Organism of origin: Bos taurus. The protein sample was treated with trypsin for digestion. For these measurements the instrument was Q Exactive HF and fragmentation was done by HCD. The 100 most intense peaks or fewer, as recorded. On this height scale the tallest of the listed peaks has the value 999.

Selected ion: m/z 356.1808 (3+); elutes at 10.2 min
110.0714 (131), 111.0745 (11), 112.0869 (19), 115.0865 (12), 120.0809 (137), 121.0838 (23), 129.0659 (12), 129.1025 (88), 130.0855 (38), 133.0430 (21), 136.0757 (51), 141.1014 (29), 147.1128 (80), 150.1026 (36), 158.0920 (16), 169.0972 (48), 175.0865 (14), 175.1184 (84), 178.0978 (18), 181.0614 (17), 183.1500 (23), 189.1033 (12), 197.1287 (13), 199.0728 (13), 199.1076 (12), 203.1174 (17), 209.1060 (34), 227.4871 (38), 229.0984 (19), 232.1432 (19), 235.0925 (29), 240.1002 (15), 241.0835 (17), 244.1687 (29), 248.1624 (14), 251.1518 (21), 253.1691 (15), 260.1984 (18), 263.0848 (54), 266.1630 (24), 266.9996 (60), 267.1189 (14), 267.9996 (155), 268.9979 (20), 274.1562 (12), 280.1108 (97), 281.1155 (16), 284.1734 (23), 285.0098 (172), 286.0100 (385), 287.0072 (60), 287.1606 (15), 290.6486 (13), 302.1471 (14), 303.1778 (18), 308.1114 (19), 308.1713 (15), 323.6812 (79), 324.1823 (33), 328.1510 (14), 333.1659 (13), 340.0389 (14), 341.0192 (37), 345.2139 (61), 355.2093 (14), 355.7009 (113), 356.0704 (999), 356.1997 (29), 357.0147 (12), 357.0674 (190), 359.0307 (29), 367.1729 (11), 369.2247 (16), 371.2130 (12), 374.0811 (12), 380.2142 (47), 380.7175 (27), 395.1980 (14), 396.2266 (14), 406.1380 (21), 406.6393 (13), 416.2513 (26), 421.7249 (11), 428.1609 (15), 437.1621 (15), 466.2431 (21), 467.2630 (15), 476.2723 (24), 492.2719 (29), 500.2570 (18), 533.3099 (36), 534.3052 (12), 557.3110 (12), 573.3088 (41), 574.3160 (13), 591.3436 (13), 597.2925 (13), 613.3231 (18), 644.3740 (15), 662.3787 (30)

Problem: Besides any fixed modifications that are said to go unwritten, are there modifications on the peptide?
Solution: Yes, it bears carbamidomethylation on C1.

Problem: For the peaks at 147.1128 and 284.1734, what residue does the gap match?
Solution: The separation is 137.0606, consistent with histidine (H) at residue mass 137.0589.

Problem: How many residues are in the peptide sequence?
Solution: Its length is 9 residues.

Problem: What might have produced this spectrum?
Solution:
1. C(+57.02)FPAVHAHK: confident, 98%

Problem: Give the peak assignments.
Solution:
| m/z | ion |
|---|---|
| 110.0714 | immonium H |
| 111.0745 | immonium H iso1 |
| 120.0809 | immonium F |
| 121.0838 | immonium F iso1 |
| 129.1025 | y1-H2O+ |
| 130.0855 | y1-NH3+ |
| 133.0430 | a1+ |
| 147.1128 | y1+ |
| 266.1630 | y2-H2O+ |
| 280.1108 | a2+ |
| 281.1155 | a2+ iso1 |
| 284.1734 | y2+ |
| 308.1114 | b2+ |
| 380.2142 | y7++ |
| 380.7175 | y7++ iso1 |
| 492.2719 | y4+ |
| 591.3436 | y5+ |
| 613.3231 | int(PAVHAH) |
| 662.3787 | y6+ |